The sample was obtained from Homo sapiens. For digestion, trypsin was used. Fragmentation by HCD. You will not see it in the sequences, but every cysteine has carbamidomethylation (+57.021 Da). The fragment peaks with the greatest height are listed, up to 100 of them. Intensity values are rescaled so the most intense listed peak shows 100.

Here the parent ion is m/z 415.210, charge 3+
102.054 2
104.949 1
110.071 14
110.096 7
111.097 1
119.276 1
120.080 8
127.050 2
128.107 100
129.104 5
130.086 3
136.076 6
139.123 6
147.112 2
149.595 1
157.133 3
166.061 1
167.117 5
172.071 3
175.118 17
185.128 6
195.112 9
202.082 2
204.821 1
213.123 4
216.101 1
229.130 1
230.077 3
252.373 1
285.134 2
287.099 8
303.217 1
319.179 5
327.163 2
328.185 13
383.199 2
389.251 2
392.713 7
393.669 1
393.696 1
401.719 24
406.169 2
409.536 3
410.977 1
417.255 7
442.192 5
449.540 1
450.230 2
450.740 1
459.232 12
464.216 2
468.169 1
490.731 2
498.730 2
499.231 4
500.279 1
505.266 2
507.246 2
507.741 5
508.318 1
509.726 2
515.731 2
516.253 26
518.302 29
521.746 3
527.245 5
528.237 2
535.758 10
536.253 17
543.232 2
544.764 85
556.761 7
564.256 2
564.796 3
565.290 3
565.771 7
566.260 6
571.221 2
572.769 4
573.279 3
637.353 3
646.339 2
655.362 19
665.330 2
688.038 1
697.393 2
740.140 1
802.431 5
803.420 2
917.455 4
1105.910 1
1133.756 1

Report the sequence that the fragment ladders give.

Precursor neutral mass is 1242.608 Da (m/z 415.210, charge state 3+).

y ions, from the C-terminus, starting at water plus a proton (19.018):
y1 175.118: +156.100 = R
y2 303.217: +128.099 = K
y3 417.255: +114.038 = N
y4 518.302: +101.047 = T
y5 655.362: +137.060 = H
y6 802.431: +147.069 = F
y7 917.455: +115.024 = D
Step from the final y ion to the whole peptide (MH+): 326.16 = a gap that this step does not resolve

The b ladder begins at 1.007 (a proton) and is read from the N-terminus:
b? 213.123: +212.116 = a gap that this step does not resolve
b? 327.163: +114.040 = N
b? 442.192: +115.029 = D

Result: [212.116]NDFHTNKR, incomplete where a mass is shown.

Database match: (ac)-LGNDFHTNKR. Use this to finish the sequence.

(ac)-LG accounts for the 212.116 gap (calc. 212.116).
Peptide mass: 1242.611 Da (calculated).

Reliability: near certain, 99%
Marked peaks: 110.071: Imm-H; 120.080: Imm-F; 128.107: a1+; 172.071: GN internal; 175.118: y1+; 185.128: a2+; 195.112: b2-H2O+; 202.082: ND-CO internal; 213.123: b2+; 230.077: ND internal; 285.134: FH internal; 287.099: GND internal; 303.217: y2+; 319.179: y5-H2O++; 327.163: b3+; 328.185: y5++; 392.713: y6-H2O++; 401.719: y6++; 409.536: precursor-NH3+++; 417.255: y3+; 442.192: b4+; 450.230: y7-H2O++; 459.232: y7++; 507.246: y8-H2O++; 507.741: y8-NH3++; 516.253: y8++; 518.302: y4+; 535.758: y9-H2O++; 536.253: y9-NH3++; 544.764: y9++; 637.353: y5-H2O+; 655.362: y5+; 802.431: y6+; 917.455: y7+